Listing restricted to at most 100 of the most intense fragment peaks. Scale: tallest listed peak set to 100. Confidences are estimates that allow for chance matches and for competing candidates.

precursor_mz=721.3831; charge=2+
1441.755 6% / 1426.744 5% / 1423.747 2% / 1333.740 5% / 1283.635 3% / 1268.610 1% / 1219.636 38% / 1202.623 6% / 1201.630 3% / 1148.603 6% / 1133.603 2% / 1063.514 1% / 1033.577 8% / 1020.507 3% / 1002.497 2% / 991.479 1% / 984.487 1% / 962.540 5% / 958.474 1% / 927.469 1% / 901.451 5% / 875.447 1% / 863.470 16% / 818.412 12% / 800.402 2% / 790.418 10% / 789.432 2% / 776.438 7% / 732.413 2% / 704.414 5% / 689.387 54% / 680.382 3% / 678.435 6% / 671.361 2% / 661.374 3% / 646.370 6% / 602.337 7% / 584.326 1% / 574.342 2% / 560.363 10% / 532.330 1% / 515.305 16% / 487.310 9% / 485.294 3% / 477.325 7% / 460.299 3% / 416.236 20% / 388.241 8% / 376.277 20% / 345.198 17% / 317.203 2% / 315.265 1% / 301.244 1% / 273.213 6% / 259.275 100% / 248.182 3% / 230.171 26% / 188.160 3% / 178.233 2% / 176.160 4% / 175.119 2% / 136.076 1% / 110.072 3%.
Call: [TMT6plex]-DAVSSEM[Oxidation]TK[TMT6plex] (confident, 99%)
Theoretical neutral mass: 1440.7536 Da | Precursor mass error: -1.3 ppm | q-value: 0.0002 | Source protein: 5-methyltetrahydropteroyltriglutamate--homocysteine methyltransferase (metE, P80877) | Residues: 104-112 | Taxon: Bacillus subtilis | Neutral mass: 1440.752 Da
Ions assigned:
230.171  tag ion
317.203  a1
345.198  b1
376.277  y1
388.241  a2
416.236  b2
460.299  y2-NH3
477.325  y2
487.310  a3
515.305  b3
560.363  y3-CH4SO
574.342  a4
584.326  b4-H2O
602.337  b4
671.361  b5-H2O
689.387  precursor-CH4SO(2+)
776.438  y5-CH4SO
790.418  a6
800.402  b6-H2O
818.412  b6
863.470  y6-CH4SO
901.451  b7-CH4SO
927.469  y6
962.540  y7-CH4SO
1002.497  b8-CH4SO
1033.577  y8-CH4SO

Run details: This sample is of Bacillus subtilis PY79 origin. Sample details: strain: PY79; material: mature spores; extract: high pH reversed-phase peptide fraction; fraction: 1. Digestion: trypsin. The peptides were measured on Orbitrap Fusion.